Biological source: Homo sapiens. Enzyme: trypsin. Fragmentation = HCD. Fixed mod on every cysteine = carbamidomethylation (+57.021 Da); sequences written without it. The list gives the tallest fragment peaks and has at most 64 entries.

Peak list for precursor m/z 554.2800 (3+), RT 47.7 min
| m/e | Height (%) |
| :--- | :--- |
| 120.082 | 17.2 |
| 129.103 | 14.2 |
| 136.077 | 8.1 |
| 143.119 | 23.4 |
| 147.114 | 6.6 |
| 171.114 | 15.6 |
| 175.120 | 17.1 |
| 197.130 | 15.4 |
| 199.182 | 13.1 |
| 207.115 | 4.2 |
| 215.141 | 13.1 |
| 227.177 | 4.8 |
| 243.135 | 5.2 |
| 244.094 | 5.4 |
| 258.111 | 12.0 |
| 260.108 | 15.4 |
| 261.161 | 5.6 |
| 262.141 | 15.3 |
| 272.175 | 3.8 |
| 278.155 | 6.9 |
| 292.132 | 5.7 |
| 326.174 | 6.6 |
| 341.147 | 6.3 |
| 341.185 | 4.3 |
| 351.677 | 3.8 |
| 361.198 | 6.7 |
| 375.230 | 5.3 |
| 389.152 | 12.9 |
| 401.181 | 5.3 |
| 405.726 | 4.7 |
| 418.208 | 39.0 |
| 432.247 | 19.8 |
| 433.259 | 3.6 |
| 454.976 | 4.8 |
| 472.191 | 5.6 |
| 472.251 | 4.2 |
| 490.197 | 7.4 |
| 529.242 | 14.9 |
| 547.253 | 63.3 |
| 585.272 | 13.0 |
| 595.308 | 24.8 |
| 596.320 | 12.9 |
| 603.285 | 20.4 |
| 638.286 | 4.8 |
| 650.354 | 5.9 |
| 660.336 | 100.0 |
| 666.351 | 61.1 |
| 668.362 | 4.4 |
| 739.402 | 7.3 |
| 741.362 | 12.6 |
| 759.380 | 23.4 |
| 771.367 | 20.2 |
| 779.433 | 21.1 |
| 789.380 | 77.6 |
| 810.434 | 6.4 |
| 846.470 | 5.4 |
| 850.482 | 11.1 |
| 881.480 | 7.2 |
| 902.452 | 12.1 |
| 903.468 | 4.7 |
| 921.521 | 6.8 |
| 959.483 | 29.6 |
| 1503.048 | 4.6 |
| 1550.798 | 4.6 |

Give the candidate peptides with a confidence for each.
* MQETLVGLELENER (confidence 99%)

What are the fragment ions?
internal-GL-CO at 143.119, internal-GL at 171.114, y1 at 175.120, internal-TL-H2O at 197.130, internal-TL at 215.141, internal-LE at 243.135, internal-EN at 244.094, internal-QE at 258.111, b2 at 260.108, b3 at 389.152, y3-NH3 at 401.181, y3 at 418.208, b4-H2O at 472.191, b4 at 490.197, y4-H2O at 529.242, y4 at 547.253, b5-H2O at 585.272, b5 at 603.285, y5 at 660.336, b7-H2O at 741.362, b7 at 759.380, y6-H2O at 771.367, y6 at 789.380, y8 at 959.483